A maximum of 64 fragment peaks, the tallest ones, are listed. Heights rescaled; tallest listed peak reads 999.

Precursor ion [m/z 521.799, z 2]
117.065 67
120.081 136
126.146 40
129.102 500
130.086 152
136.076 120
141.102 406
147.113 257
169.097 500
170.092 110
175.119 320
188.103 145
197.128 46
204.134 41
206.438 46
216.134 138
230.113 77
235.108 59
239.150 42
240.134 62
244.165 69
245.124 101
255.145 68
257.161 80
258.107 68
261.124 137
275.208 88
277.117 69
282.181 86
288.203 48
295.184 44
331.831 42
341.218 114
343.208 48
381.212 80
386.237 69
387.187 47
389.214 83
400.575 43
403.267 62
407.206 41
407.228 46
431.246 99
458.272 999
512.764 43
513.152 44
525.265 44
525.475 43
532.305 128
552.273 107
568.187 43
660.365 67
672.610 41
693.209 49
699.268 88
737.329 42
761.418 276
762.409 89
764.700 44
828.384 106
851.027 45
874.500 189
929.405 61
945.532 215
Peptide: PALTQEQKK
Confidence: 0.99
Monoisotopic mass: 1041.5819 Da
Matched intensity: 40%
Bonds covered: 8 of 8
Source protein: Fructose-bisphosphate aldolase B (ALDOB, P05062)
Marked peaks:
y1-18	129.102
y1-17	130.086
a2	141.102
y1	147.113
b2	169.097
y2	275.208
b3	282.181
y6^2	381.212
y3-17	386.237
y3	403.267
y4	532.305
y5	660.365
y6	761.418
y7	874.500
y8	945.532

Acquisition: Organism of origin: Homo sapiens. The sample: clinical group: histologically normal; time: adult; material: kidney; extract: SDS-PAGE gel protein fractionation; method: gel fractionation, LTQ Orbitrap Elite; fraction: 23. Peptide fragmentation: HCD.